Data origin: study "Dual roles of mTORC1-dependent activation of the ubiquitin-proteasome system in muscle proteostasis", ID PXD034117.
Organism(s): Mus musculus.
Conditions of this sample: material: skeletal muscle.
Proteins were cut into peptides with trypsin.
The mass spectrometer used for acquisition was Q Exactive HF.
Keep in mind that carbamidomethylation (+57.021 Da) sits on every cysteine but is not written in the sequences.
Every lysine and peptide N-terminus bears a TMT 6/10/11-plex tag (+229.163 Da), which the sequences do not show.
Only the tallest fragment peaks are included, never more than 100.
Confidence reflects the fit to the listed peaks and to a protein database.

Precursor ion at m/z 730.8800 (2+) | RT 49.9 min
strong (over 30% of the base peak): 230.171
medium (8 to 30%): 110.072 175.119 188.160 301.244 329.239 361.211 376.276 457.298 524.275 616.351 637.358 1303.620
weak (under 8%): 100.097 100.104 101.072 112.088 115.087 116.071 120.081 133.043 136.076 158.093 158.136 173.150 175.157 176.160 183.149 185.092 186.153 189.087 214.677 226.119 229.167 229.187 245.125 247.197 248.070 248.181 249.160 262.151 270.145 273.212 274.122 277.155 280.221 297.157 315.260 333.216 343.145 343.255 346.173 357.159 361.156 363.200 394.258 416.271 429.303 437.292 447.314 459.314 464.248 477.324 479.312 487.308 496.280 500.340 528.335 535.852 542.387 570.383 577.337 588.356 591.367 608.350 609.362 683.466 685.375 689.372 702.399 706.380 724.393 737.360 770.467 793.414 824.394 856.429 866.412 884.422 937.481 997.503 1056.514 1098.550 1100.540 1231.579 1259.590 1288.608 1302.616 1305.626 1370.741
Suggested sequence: MYLSCLTTSR
Confidence: almost certain
Calculated mass: 1459.7366 Da; Mass error: +6.0 ppm; Backbone bonds with an ion: 9 of 9; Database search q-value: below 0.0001; Neutral mass: 1459.745 Da; Order not fixed by the main ion series: none
Fragment ions: 112.088 (immonium R-NH3) | 133.043 (immonium C(cam)) | 136.076 (immonium Y) | 158.093 (y1-NH3) | 175.119 (y1) | 230.171 (tag ion) | 245.125 (y2-NH3) | 262.151 (y2) | 333.216 (a1) | 343.145 (int(LSC-H2O)) | 346.173 (y3-NH3) | 361.156 (int(LSC)) | 361.211 (b1) | 363.200 (y3) | 464.248 (y4) | 496.280 (a2) | 524.275 (b2) | 577.337 (y5) | 609.362 (a3) | 637.358 (b3) | 706.380 (b4-H2O) | 724.393 (b4) | 737.360 (y6) | 824.394 (y7) | 856.429 (a5) | 866.412 (b5-H2O) | 884.422 (b5) | 937.481 (y8) | 997.503 (b6) | 1098.550 (b7) | 1100.540 (y9)